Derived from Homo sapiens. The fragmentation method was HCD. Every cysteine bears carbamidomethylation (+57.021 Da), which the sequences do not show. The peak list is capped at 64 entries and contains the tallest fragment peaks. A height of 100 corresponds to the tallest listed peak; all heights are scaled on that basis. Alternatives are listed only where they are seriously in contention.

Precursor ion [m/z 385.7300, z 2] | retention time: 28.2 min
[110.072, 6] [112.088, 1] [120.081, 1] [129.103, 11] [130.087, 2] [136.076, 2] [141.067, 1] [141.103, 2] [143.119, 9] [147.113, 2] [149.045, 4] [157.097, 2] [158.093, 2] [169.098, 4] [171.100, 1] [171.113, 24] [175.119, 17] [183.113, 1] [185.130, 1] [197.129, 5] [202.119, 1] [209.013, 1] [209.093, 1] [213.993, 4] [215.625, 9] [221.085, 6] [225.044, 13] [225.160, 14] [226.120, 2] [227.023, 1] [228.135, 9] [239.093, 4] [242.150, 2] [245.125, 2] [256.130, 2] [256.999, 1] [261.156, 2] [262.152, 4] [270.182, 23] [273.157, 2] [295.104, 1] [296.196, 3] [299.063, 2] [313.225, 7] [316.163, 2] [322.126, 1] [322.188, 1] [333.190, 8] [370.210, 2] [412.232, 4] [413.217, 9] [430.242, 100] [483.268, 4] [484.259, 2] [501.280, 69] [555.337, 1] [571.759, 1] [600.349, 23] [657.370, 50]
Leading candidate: LGVAPASR - secure
PTMs: none | Theoretical neutral mass: 769.4446 Da | Share of listed intensity explained: 79% | Protein: Prosaposin receptor GPR37 (GPR37, O15354) | Observed mass: 769.445 Da
Peak assignments: y4 at 430.242, y5 at 501.280, y7 at 657.370, b2 at 171.113, y6 at 600.349, b3 at 270.182, y1 at 175.119, internal GV-CO at 129.103, a2 at 143.119, y4-NH3 at 413.217, y4^2 at 215.625, internal GVA at 228.135, y3 at 333.190, y2 at 262.152, y5-H2O at 483.268, internal AP at 169.098, y4-H2O at 412.232, internal GV at 157.097, internal AP-CO at 141.103, internal PAS at 256.130, y1-NH3 at 158.093, y2-NH3 at 245.125, y3-NH3 at 316.163, immonium R-NH3 at 112.088